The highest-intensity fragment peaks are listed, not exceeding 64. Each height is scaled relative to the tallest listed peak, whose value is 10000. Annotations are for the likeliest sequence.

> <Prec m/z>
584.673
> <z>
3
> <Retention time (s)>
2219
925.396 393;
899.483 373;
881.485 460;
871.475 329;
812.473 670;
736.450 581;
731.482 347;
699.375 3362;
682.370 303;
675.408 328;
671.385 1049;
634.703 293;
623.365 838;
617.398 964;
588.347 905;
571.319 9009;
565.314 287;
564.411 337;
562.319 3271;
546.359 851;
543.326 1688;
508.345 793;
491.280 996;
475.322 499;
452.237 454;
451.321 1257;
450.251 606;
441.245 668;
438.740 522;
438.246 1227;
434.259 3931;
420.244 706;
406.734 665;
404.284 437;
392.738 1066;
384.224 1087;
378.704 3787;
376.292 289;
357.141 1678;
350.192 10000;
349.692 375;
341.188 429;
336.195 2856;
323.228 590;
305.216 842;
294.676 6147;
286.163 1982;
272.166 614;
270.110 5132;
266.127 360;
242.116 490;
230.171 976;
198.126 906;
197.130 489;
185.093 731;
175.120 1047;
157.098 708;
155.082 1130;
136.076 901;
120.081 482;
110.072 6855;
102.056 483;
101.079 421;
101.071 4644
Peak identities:
mz,ion
451.321,y1
508.345,y2
623.365,y3
736.450,y4
420.244,b1
491.280,b2
562.319,b3
699.375,b4
350.192,b4^2
378.704,b5^2
452.237,b6^2
565.314,b8^2
341.188,b4-H2O^2
671.385,a4
266.127,int AHG
110.072,Imm-H
120.081,Imm-F
305.216,tag ion
Call: [TMTpro]-DAAHGFLLDGK[TMTpro] [99%]
Mods: a TMTpro tag on the N-terminus and a TMTpro tag on K11; Molecular formula: C67[13C]14H128N16[15N]4O22; Calculated monoisotopic mass: 1750.9863 Da; Intensity explained: 38%; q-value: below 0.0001; Protein: Serine/threonine-protein kinase 11-interacting protein (Stk11ip, Q3TAA7); Position in protein: 311-321; Species: Mus musculus; Stretches of unproven order: none

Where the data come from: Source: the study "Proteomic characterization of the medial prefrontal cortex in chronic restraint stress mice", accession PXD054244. Sample: Mus musculus. The sample: material: medial prefrontal cortex. Peptides were produced with trypsin as the protease. Mass spectrometer used: Orbitrap Fusion Lumos.